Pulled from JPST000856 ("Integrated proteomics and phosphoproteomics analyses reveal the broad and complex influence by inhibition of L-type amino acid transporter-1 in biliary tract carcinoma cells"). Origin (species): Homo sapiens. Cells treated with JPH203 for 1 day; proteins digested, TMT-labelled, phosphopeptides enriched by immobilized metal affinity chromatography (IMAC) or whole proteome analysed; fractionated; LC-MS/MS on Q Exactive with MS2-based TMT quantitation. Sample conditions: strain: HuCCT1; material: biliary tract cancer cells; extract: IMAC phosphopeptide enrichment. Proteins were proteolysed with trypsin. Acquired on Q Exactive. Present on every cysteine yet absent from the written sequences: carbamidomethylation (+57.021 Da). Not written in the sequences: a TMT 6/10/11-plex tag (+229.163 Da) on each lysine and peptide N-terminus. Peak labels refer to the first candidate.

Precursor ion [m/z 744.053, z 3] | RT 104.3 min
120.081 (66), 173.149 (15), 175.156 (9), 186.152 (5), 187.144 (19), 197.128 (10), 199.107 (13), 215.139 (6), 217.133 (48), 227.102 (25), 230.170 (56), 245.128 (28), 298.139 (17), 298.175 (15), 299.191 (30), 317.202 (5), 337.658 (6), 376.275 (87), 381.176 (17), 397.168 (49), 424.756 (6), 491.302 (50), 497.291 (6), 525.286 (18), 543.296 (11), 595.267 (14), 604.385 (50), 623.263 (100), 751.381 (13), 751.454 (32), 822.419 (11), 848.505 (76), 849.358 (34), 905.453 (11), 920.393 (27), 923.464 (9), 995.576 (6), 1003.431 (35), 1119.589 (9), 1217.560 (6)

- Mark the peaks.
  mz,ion
376.275,y1 +K
491.302,y2 +D
604.385,y3 +L
751.454,y4 +F
848.505,y5 +P
424.756,y5^2
995.576,y6 +F
397.168,b1 +S[+79.9663]
623.263,b3 +PE
849.358,b5 +PE
920.393,b6 +A
525.286,b3-H3PO4
751.381,b5-H3PO4
822.419,b6-H3PO4
923.464,b7-H3PO4
1003.431,b7-H2O
1217.560,b9-H2O
595.267,a3
187.144,internal-TL-CO
197.128,internal-TL-H2O
199.107,internal-PE-CO
215.139,internal-TL
217.133,internal-FP-CO
227.102,internal-PE
245.128,internal-FP
298.139,internal-PEA
120.081,Imm-F
230.170,whole tag

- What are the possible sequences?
  S[+79.9663]PEPEATLTFPFLDK
Conf.: 99%

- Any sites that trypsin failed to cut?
  None present.